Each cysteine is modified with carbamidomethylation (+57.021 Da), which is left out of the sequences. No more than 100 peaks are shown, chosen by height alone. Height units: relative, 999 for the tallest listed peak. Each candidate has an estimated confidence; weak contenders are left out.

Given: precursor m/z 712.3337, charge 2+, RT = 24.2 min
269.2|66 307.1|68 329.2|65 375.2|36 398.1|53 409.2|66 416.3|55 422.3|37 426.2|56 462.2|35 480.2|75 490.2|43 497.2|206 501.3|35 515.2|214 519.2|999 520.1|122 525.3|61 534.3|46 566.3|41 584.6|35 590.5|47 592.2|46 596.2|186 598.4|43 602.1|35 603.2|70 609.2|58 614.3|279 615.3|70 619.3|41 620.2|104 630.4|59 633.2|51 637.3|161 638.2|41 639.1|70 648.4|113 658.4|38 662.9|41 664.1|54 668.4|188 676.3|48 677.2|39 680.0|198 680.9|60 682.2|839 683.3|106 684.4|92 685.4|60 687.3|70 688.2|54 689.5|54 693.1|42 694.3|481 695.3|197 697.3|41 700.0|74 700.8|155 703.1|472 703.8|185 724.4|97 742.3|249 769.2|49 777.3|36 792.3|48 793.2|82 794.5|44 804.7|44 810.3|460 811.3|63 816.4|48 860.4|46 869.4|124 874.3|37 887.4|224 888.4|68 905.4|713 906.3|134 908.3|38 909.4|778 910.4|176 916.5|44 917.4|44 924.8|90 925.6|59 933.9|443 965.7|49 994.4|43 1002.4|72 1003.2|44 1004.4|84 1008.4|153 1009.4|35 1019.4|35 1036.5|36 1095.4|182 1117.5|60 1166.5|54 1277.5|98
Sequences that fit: {"QEASVVQYPDCK": "99%"}
Formula: C60H94N16O22S
Precursor mass error: +5.6 ppm
Explained intensity: 60%
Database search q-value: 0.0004
Measured neutral mass: 1422.653 Da
Order taken from the database: none
Ion assignments: 307.1 -> y2, 422.3 -> y3, 519.2 -> y4, 682.2 -> y5, 810.3 -> y6, 909.4 -> y7, 1008.4 -> y8, 1095.4 -> y9, 1166.5 -> y10, 648.4 -> y11^2, 329.2 -> b3, 416.3 -> b4, 515.2 -> b5, 614.3 -> b6, 742.3 -> b7, 905.4 -> b8, 1002.4 -> b9, 1117.5 -> b10, 1277.5 -> b11, 792.3 -> y6-H2O, 793.2 -> y6-NH3, 398.1 -> b4-H2O, 497.2 -> b5-H2O, 596.2 -> b6-H2O, 724.4 -> b7-H2O, 887.4 -> b8-H2O, 703.1 -> precursor-H2O^2, 520.1 -> y4 iso1, 615.3 -> b6 iso1, 683.3 -> y5 iso1, 811.3 -> y6 iso1, 906.3 -> b8 iso1, 910.4 -> y7 iso1, 1003.2 -> b9 iso1, 1009.4 -> y8 iso1

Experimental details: Experimental condition: run type: standard; material: synthetic tryptic peptide pool. Instrument: Orbitrap Fusion ETD (fragmentation by CID). Low-resolution MS/MS; allow 0.5 m/z on fragment masses. Sample: chemically synthesised peptides.